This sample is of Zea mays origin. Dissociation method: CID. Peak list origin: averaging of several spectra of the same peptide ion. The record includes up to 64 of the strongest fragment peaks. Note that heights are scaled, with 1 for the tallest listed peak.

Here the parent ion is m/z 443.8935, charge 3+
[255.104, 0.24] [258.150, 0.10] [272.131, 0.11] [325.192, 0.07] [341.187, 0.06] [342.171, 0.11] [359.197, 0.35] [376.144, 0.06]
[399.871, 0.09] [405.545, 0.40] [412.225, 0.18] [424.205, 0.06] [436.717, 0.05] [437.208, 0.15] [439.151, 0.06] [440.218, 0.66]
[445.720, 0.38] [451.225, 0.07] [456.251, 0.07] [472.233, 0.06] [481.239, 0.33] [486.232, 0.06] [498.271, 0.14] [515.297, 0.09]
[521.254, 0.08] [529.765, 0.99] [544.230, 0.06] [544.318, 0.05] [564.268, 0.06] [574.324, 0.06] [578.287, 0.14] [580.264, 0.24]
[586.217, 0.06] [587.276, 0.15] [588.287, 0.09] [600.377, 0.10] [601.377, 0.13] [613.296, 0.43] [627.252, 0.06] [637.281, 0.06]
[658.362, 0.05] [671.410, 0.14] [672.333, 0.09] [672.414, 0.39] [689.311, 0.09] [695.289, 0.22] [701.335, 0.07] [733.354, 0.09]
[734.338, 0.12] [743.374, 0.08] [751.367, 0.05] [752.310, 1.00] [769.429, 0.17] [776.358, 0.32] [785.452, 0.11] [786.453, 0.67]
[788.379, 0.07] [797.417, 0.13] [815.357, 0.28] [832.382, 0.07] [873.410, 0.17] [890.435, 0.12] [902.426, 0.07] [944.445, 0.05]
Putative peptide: DRPAPYDRPSR [99%]
Elemental formula: C56H88N20O18
Share of listed intensity explained: 54%
Backbone bonds with an ion: 6 of 10
Fragment matches:
m/z 359.20: y3
m/z 515.30: y4
m/z 258.15: y4²⁺
m/z 890.44: y7
m/z 445.72: y7²⁺
m/z 481.24: y8²⁺
m/z 529.77: y9²⁺
m/z 405.55: y10³⁺
m/z 272.13: b2
m/z 440.22: b4
m/z 815.36: b7
m/z 486.23: b8²⁺
m/z 342.17: y3-NH3
m/z 498.27: y4-NH3
m/z 613.30: y5-NH3
m/z 776.36: y6-NH3
m/z 873.41: y7-NH3
m/z 436.72: y7-H2O²⁺
m/z 437.21: y7-NH3²⁺
m/z 944.45: y8-NH3
m/z 472.23: y8-H2O²⁺
m/z 521.25: y9-NH3²⁺
m/z 255.10: b2-NH3
m/z 341.19: a3
m/z 412.23: a4
m/z 325.19: RPA internal
m/z 376.14: PYD internal
m/z 544.23: PAPYD internal